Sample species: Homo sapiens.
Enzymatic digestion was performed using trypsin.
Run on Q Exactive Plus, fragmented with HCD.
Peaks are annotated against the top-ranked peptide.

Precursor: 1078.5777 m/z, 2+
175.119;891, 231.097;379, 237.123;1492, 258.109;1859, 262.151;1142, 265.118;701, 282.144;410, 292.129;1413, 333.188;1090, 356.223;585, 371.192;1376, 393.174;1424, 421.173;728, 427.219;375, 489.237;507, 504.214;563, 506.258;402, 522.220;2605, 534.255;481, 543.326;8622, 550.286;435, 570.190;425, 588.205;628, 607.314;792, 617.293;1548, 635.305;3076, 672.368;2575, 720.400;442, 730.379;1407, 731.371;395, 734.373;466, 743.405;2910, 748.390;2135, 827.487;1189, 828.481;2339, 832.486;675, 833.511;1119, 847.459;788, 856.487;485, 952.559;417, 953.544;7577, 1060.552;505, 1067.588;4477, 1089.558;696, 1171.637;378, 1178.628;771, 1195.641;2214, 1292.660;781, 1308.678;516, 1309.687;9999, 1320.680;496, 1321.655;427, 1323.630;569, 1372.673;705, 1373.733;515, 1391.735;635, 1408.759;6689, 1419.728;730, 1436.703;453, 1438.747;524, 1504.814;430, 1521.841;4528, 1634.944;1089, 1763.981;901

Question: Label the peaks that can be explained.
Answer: [(175.119, "y1 +R"), (262.151, "y2 +S"), (333.188, "y3 +A"), (543.326, "y5 +PL"), (672.368, "y6 +Q(deam)"), (743.405, "y7 +A"), (856.487, "y8 +I"), (953.544, "y9 +P"), (1067.588, "y10 +N"), (1195.641, "y11 +Q"), (1309.687, "y12 +N"), (1408.759, "y13 +V"), (1521.841, "y14 +L"), (1763.981, "y16 +EL"), (265.118, "b2 +TY"), (393.174, "b3 +Q"), (522.220, "b4 +E"), (635.305, "b5 +L"), (748.390, "b6 +L"), (847.459, "b7 +V"), (1089.558, "b9 +NQ"), (1178.628, "y11-NH3"), (1292.660, "y12-NH3"), (1391.735, "y13-NH3"), (1504.814, "y14-NH3"), (504.214, "b4-H2O"), (617.293, "b5-H2O"), (730.379, "b6-H2O"), (237.123, "a2"), (607.314, "a5"), (258.109, "QE internal"), (292.129, "YQ internal"), (371.192, "QEL internal"), (421.173, "YQE internal"), (534.255, "YQEL internal")]

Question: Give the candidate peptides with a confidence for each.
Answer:
1) TYQELLVNQNPIAQ(deam)PLASR [high, 99%]

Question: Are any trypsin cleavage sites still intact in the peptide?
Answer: None were missed.

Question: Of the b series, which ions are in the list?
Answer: b2, b3, b4, b5, b6, b7 and b9.